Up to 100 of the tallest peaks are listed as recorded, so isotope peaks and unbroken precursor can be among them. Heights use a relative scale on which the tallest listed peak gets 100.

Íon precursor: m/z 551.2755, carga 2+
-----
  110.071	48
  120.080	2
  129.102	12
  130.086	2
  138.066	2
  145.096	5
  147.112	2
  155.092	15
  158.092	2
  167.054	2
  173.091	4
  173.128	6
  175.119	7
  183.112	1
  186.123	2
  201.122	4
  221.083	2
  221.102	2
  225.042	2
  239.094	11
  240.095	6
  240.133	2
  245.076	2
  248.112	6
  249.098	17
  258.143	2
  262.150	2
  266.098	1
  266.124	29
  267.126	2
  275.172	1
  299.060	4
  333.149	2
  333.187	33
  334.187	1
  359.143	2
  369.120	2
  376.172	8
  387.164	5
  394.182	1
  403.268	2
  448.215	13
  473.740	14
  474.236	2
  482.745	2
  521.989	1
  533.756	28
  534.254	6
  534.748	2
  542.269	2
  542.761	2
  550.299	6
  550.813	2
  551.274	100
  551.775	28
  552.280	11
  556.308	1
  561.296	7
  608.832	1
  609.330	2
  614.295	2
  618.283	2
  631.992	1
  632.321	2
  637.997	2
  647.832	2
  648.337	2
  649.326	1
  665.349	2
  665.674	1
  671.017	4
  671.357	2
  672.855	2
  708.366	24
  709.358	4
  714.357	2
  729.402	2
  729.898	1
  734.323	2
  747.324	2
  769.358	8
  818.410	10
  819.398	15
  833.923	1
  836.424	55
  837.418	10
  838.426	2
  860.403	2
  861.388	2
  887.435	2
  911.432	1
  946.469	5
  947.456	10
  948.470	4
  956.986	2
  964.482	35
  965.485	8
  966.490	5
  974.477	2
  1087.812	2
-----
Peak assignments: 175.119 is y1, 262.150 is y2, 333.187 is y3, 448.215 is y4, 561.296 is y5, 708.366 is y6, 836.424 is y7, 964.482 is y8, 482.745 is y8 2+, 266.124 is b2, 394.182 is b3, 769.358 is b6, 158.092 is y1-NH3, 818.410 is y7-H2O, 819.398 is y7-NH3, 946.469 is y8-H2O, 947.456 is y8-NH3, 473.740 is y8-H2O 2+, 474.236 is y8-NH3 2+, 248.112 is b2-H2O, 249.098 is b2-NH3, 376.172 is b3-H2O, 542.269 is parent-H2O 2+, 542.761 is parent-NH3 2+, 551.274 is parent 2+, 110.071 is immonium H, 120.080 is immonium F, 267.126 is b2 iso1, 334.187 is y3 iso1, 551.775 is parent 2+ iso1, 552.280 is parent 2+ iso2, 965.485 is y8 iso1, 966.490 is y8 iso2
Proposed peptides:
#1 HQQFLDASR, 0.99
Modifications: none | Monoisotopic mass: 1100.5363 Da | Mass error: +0.1 ppm | Share of listed intensity explained: 70% | Protein match: Transcription factor RFX3 (RFX3, P48380) | Taxon: Homo sapiens | Measured neutral mass: 1100.536 Da | Stretches of unproven order: none

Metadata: Sample from Homo sapiens. Peptides were fragmented with HCD.